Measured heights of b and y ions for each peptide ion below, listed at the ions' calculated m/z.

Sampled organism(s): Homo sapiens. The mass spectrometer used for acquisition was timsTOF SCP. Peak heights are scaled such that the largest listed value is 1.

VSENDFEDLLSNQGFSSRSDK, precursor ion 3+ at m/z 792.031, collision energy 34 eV
- 316.150,0.58 "b3"
- 340.172,0.78 "y6²⁺"
- 430.193,0.79 "b4"
- 545.220,0.44 "b5"
- 606.784,0.59 "y11²⁺"
- 663.326,0.78 "y12²⁺"
- 679.337,0.19 "y6"
- 692.289,0.36 "b6"
- 719.868,1.00 "y13²⁺"
- 841.903,0.17 "y15²⁺"
- 883.427,0.61 "y8"
- 915.437,0.42 "y16²⁺"
- 972.950,0.71 "y17²⁺"
- 1029.972,0.14 "y18²⁺"
- 1094.493,0.63 "y19²⁺"
- 1125.528,0.37 "y10"
- 1138.009,0.48 "y20²⁺"

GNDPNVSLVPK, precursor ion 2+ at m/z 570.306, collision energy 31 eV
- 244.166,1.00 "y2"
- 287.099,0.45 "b3"
- 343.234,0.39 "y3"
- 456.318,0.38 "y4"
- 498.194,0.55 "b5"
- 543.350,0.96 "y5"
- 597.263,0.42 "b6"
- 642.419,0.45 "y6"
- 684.295,0.20 "b7"
- 756.461,0.56 "y7"
- 797.379,0.61 "b8"
- 853.514,0.52 "y8"
- 896.447,0.32 "b9"
- 968.541,0.20 "y9"

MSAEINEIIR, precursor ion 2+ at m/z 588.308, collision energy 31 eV
- 288.203,0.12 "y2"
- 290.117,0.02 "b3"
- 401.287,0.28 "y3"
- 419.159,0.36 "b4"
- 530.330,0.14 "y4"
- 532.244,0.20 "b5"
- 644.373,1.00 "y5"
- 757.457,0.20 "y6"
- 775.329,0.17 "b7"
- 886.499,0.36 "y7"
- 957.536,0.13 "y8"
- 1044.568,0.15 "y9"

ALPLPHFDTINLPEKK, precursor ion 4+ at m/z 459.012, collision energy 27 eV
- 275.208,0.29 "y2"
- 364.719,0.69 "y6²⁺"
- 404.250,1.00 "y3"
- 501.303,0.41 "y4"
- 610.327,0.65 "b11²⁺"
- 671.362,0.64 "y11²⁺"
- 719.888,0.69 "y12²⁺"
- 728.430,0.44 "y6"
- 1057.589,0.26 "y9"

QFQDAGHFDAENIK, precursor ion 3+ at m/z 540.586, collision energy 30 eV
- 260.197,0.33 "y2"
- 276.134,0.45 "b2"
- 374.240,0.34 "y3"
- 487.241,0.91 "y8²⁺"
- 503.282,0.36 "y4"
- 515.751,0.70 "y9²⁺"
- 519.220,0.46 "b4"
- 551.270,0.88 "y10²⁺"
- 574.320,0.33 "y5"
- 608.783,0.82 "y11²⁺"
- 647.278,0.35 "b6"
- 672.813,0.58 "y12²⁺"
- 689.346,1.00 "y6"
- 746.347,0.53 "y13²⁺"
- 836.415,0.39 "y7"
- 973.474,0.40 "y8"
- 1030.495,0.23 "y9"
- 1216.559,0.05 "y11"
- 1246.512,0.29 "b11"

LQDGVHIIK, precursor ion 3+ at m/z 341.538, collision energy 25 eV
- 255.674,1.00 "y4²⁺"
- 260.197,0.83 "y2"
- 373.281,0.23 "y3"
- 414.198,0.33 "b4"
- 510.340,0.63 "y4"
- 513.267,0.72 "b5"
- 609.408,0.36 "y5"
- 666.430,0.48 "y6"
- 781.457,0.76 "y7"

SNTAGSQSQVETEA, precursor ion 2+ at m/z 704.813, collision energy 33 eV
- 303.130,0.30 "b3"
- 320.145,1.00 "y3"
- 374.167,0.43 "b4"
- 431.188,0.40 "b5"
- 449.188,0.35 "y4"
- 518.221,0.05 "b6"
- 548.256,0.52 "y5"
- 646.279,0.34 "b7"
- 676.315,0.04 "y6"
- 733.311,0.41 "b8"
- 763.347,0.28 "y7"
- 861.370,0.49 "b9"
- 891.405,0.24 "y8"
- 960.438,0.43 "b10"
- 1035.459,0.24 "y10"
- 1089.481,0.26 "b11"
- 1106.496,0.24 "y11"
- 1190.528,0.14 "b12"

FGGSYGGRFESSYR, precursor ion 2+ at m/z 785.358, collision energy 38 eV
- 349.151,0.68 "b4"
- 512.246,0.66 "y4"
- 569.235,1.00 "b6"
- 641.289,0.70 "y5"
- 788.357,0.89 "y6"
- 1058.469,0.38 "b10"
- 1232.533,0.60 "b12"

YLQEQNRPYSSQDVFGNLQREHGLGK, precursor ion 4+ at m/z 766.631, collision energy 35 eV
- 277.155,0.99 "b2"
- 405.213,1.00 "b3"
- 466.733,0.48 "b7²⁺"
- 511.299,0.45 "y5"
- 534.256,0.87 "b4"
- 604.828,0.62 "y11²⁺"
- 727.897,0.67 "y13²⁺"
- 785.410,0.51 "y14²⁺"
- 854.900,0.64 "b14²⁺"
- 892.956,0.69 "y16²⁺"
- 936.472,0.54 "y17²⁺"
- 1134.538,0.06 "b19²⁺"

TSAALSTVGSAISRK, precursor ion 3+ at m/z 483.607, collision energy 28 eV
- 260.124,0.31 "b3"
- 303.214,0.26 "y2"
- 331.161,0.29 "b4"
- 359.714,0.37 "y7²⁺"
- 390.246,0.21 "y3"
- 409.248,0.30 "y8²⁺"
- 444.245,0.17 "b5"
- 459.772,0.15 "y9²⁺"
- 503.288,0.31 "y10²⁺"
- 503.330,0.29 "y4"
- 531.277,0.10 "b6"
- 559.830,0.81 "y11²⁺"
- 574.367,0.42 "y5"
- 595.349,0.43 "y12²⁺"
- 630.867,0.38 "y13²⁺"
- 632.325,0.23 "b7"
- 661.399,0.27 "y6"
- 674.383,0.55 "y14²⁺"
- 718.421,1.00 "y7"
- 817.489,0.28 "y8"
- 918.537,0.14 "y9"
- 1005.569,0.30 "y10"
- 1118.653,0.17 "y11"